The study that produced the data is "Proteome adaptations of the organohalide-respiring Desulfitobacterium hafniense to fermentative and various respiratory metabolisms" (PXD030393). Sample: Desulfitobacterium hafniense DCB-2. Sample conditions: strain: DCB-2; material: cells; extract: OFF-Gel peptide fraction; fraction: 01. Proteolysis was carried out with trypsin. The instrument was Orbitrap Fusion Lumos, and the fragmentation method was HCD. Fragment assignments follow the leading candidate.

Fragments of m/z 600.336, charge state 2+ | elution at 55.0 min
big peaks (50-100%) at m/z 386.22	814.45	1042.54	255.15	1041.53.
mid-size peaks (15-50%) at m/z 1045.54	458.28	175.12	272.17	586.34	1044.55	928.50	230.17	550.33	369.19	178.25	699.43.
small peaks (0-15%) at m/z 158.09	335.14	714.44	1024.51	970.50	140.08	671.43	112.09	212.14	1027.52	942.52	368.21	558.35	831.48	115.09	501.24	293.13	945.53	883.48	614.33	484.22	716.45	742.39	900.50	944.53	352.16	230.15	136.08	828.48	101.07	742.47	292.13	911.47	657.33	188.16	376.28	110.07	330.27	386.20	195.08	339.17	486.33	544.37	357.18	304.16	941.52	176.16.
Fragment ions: 175.12 is y1, 272.17 is y2, 386.22 is y3, 501.24 is y4, 614.33 is y5, 742.39 is y6, 458.28 is b1, 586.34 is b2, 699.43 is b3, 814.45 is b4, 928.50 is b5, 158.09 is y1-NH3, 255.15 is y2-NH3, 368.21 is y3-H2O, 369.19 is y3-NH3, 484.22 is y4-NH3, 911.47 is b5-NH3, 558.35 is a2, 671.43 is a3, 900.50 is a5, 357.18 is int(QLD), 101.07 is imm Q, 112.09 is imm R-NH3, 230.17 is tag ion
Assignment: [+229.1629]-K[+100.0160]QLDNPR (confidence 0.90)
Modifications: a TMT 6/10/11-plex tag on the N-terminus and succinylation on K1
Calculated monoisotopic mass: 1198.6509 Da
Bonds covered: 6 of 6
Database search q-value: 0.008
Source protein: Aconitate hydratase domain protein (Dhaf_1133, B8FZW9)
Position in protein: 349-355
Measured neutral mass: 1198.657 Da
Residues the ladder does not order: none